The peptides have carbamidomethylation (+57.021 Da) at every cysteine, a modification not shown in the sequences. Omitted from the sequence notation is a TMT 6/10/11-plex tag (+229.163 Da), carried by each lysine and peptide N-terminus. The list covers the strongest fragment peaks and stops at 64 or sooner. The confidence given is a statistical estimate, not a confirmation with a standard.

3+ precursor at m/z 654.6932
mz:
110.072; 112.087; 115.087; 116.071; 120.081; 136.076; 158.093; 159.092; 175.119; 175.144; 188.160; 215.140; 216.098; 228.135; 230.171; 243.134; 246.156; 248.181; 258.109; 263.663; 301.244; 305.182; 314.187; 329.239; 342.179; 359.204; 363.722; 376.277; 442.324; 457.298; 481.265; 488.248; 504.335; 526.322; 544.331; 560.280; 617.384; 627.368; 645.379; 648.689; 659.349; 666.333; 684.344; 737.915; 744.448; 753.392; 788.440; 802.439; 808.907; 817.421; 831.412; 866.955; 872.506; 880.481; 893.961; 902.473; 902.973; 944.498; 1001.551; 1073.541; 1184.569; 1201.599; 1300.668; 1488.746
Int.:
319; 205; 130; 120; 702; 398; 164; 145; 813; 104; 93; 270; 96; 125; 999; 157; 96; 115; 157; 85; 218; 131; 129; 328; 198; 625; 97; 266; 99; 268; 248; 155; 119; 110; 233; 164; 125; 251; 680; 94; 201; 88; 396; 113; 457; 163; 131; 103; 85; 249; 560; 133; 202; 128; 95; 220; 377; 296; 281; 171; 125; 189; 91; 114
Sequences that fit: {"VQSTVQELFGRQ[+0.9840]PSR": 0.99}
Calculated monoisotopic mass: 1961.0533 Da; Explained intensity: 74%; Bonds covered: 10 of 14; Protein: Heat shock 70 kDa protein cognate 5 (Hsc70-5, P29845); Location: 395-409; Organism: Drosophila melanogaster; Neutral mass: 1961.058 Da
Matched peaks: y1 175.12, y3 359.20, y4 488.25, y8++ 481.27, y11++ 659.35, y13++ 753.39, y14++ 817.42, b1 329.24, b2 457.30, b3 544.33, b4 645.38, b5 744.45, b6 872.51, b7 1001.55, b11++ 737.92, b12++ 802.44, y1-NH3 158.09, y3-NH3 342.18, y6-NH3 684.34, y7-NH3 831.41, y8-NH3 944.50, y9-NH3 1073.54, y10-NH3 1201.60, y11-NH3 1300.67, y13-NH3 1488.75, y14-NH3++ 808.91, b3-H2O 526.32, b4-H2O 627.37, a1 301.24, a4 617.38, precursor-H2O+++ 648.69, EL-CO internal 215.14, QS internal 216.10, VQ internal 228.14, EL internal 243.13, QE internal 258.11, imm(R-NH3) 112.09, imm(F) 120.08, cleaved tag 230.17

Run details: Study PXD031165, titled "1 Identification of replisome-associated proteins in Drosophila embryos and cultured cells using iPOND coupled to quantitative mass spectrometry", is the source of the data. The sample originates from Drosophila melanogaster. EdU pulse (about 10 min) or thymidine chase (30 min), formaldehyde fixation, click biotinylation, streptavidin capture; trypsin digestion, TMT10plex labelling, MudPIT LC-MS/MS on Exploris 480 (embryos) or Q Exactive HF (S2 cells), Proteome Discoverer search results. Sample conditions: extract: iPOND streptavidin pull-down of EdU-labelled nascent chromatin; multiplexed conditions: EdU pulse and thymidine chase replicates. The peptides come from proteins digested with trypsin. The data were collected using HCD fragmentation.